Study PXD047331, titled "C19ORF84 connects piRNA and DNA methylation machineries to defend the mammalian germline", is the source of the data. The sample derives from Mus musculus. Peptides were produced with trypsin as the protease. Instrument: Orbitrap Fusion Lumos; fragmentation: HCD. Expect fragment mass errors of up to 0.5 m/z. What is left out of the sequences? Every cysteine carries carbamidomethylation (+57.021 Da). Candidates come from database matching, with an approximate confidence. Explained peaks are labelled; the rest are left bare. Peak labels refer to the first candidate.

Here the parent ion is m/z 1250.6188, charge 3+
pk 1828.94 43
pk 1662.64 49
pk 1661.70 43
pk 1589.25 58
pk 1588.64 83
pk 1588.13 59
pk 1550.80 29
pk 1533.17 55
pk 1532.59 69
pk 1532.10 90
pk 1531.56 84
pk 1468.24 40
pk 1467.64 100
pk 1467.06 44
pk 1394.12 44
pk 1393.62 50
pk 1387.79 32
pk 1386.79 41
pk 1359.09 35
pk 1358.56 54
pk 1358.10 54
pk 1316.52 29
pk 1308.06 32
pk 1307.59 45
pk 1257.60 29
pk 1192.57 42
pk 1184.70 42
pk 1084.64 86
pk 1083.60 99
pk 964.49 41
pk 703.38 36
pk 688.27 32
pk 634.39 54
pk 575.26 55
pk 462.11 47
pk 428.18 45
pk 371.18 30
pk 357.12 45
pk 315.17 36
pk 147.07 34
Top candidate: unknown